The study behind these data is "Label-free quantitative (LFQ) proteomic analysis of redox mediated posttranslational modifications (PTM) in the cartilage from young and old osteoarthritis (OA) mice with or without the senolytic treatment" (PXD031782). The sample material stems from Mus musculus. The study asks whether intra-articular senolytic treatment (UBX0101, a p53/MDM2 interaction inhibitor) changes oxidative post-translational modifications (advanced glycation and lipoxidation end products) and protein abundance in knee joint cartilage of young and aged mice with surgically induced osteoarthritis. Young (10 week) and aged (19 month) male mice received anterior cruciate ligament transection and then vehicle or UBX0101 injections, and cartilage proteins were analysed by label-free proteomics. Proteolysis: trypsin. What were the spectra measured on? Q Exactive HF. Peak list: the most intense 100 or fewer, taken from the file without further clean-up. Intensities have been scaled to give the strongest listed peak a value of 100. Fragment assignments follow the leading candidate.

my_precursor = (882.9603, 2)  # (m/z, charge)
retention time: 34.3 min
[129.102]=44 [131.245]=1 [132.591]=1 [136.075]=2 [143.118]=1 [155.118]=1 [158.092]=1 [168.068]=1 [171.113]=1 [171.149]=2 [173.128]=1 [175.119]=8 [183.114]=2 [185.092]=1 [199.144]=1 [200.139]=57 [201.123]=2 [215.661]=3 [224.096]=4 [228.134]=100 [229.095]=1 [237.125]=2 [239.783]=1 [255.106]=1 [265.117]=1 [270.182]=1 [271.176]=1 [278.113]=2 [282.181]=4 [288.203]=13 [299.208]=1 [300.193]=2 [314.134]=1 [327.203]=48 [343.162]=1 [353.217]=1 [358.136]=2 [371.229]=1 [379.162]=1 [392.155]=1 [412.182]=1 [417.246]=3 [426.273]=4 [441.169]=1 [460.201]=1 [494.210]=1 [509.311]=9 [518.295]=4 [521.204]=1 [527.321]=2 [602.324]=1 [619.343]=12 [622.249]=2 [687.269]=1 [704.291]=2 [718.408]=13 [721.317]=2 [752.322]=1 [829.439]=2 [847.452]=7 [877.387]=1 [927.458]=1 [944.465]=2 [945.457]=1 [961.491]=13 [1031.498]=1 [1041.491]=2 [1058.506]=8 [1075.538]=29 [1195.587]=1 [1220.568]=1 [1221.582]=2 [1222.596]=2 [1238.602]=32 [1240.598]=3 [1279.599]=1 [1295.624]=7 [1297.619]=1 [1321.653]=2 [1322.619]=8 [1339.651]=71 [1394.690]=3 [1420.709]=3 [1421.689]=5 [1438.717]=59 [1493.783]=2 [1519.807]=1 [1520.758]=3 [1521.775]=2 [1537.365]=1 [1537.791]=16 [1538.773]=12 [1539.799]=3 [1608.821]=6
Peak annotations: 175.119 = y1, 288.203 = y2, 417.246 = y3, 518.295 = y4, 619.343 = y5, 718.408 = y6, 847.452 = y7, 961.491 = y8, 1075.538 = y9, 1238.602 = y10, 1339.651 = y11, 1438.717 = y12, 1537.791 = y13, 1608.821 = y14, 228.134 = b2, 327.203 = b3, 426.273 = b4, 527.321 = b5, 158.092 = y1-NH3, 271.176 = y2-NH3, 829.439 = y7-H2O, 944.465 = y8-NH3, 1058.506 = y9-NH3, 1221.582 = y10-NH3, 1322.619 = y11-NH3, 1420.709 = y12-H2O, 1421.689 = y12-NH3, 1520.758 = y13-NH3, 509.311 = b5-H2O, 129.102 = a1, 200.139 = a2, 299.208 = a3, 143.118 = int AV-CO, 171.113 = int AV, 171.149 = int VV-CO, 173.128 = int VT-CO, 183.114 = int VT-H2O, 199.144 = int VV, 201.123 = int VT, 229.095 = int NN, 237.125 = int TY-CO, 265.117 = int TY, 270.182 = int AVV, 278.113 = int YN, 282.181 = int VVT-H2O, 300.193 = int VVT, 343.162 = int NEV, 358.136 = int NNE, 371.229 = int AVVT, 379.162 = int TYN, 392.155 = int YNN, 136.075 = imm(Y), 1222.596 = y10-NH3 isotope
Likeliest peptide: [Carbamidomethyl]-VAVVTYNNEVTTEIR
Chance of being right: 90%
Other possibilities: nothing close
Mods: carbamidomethylation on the N-terminus | Elemental formula: C76H125N21O27 | Error: +0.4 ppm | Intensity explained: 91% | Protein match: Collagen alpha-3(VI) chain (Col6a3, E9PWQ3) | Order not fixed by the main ion series: none